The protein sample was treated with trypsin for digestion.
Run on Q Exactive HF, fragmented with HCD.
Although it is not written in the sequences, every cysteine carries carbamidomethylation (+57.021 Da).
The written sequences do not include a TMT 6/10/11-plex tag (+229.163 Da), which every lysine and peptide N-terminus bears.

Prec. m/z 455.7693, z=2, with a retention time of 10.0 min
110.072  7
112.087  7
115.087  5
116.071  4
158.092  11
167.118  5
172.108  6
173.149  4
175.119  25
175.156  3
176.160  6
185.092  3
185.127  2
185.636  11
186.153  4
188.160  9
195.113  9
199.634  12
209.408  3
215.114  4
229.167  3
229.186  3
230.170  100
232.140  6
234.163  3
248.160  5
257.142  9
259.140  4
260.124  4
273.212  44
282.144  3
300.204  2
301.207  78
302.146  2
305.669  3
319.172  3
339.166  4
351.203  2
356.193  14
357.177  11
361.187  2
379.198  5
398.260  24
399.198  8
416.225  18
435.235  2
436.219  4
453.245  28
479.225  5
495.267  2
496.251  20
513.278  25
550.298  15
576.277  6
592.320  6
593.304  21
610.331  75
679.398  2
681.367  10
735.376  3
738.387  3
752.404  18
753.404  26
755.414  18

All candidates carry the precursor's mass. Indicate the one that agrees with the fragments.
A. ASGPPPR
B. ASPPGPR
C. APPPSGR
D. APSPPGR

Option: C; peptide: APPPSGR. Compare the matched b and y ions: 4 for A, 4 for B, 11 for C and 9 for D.

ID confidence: 0.99
Identified fragments:
| m/z | ion |
|---|---|
| 230.17 | cleaved tag |
| 301.21 | b1 |
| 610.33 | y6 |
| 273.21 | a1 |
| 513.28 | y5 |
| 175.12 | y1 |
| 398.26 | b2 |
| 593.30 | y6-NH3 |
| 496.25 | y5-NH3 |
| 416.23 | y4 |
| 158.09 | y1-NH3 |
| 195.11 | internal PP |
| 257.14 | y5²⁺ |
| 399.20 | y4-NH3 |
| 112.09 | imm(R-NH3) |
| 592.32 | y6-H2O |
| 232.14 | y2 |
| 167.12 | internal PP-CO |
| 379.20 | internal PPPS |
| 215.11 | y2-NH3 |
| 339.17 | internal PPSG |
| 436.22 | internal PPPSG |
| 305.67 | y6²⁺ |
| 282.14 | internal PPS |
| 319.17 | y3 |
| 185.09 | internal PS |
| 495.27 | y5-H2O |
| 679.40 | b5 |
| 302.15 | y3-NH3 |